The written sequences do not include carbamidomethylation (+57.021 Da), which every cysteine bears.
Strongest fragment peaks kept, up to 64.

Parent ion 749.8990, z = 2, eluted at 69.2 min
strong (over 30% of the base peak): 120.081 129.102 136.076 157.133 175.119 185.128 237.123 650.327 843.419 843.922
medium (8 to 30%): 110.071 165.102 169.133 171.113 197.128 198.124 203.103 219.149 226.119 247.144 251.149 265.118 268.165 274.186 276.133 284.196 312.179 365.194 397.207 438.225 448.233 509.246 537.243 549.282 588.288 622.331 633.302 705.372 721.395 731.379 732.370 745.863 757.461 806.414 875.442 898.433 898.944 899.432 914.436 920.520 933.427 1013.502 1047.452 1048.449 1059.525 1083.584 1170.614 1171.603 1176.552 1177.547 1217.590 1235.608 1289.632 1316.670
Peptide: LGASSYYSLLTAPR
P(correct): 0.85
Other contenders: none of these (0.15)
PTMs: none | Molecular formula: C68H107N17O21 | Monoisotopic mass: 1497.7827 Da | Mass error: +0.5 ppm | Intensity explained: 11% | Bond coverage: 6 of 13 | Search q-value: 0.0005 | Precursor neutral mass: 1497.783 Da | Termini: one end was not made by the enzyme | Residues whose order the peaks leave open: L1-G2, A3-S4, S8-P13
Ion assignments: 136.076 -> imm. Y, 171.113 -> b2, 175.119 -> y1, 757.461 -> y7, 920.520 -> y8, 1083.584 -> y9, 1170.614 -> y10

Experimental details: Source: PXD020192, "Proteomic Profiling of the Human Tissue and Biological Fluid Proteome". The origin of the sample is Homo sapiens. Protease: trypsin. Acquired on Q Exactive HF with HCD.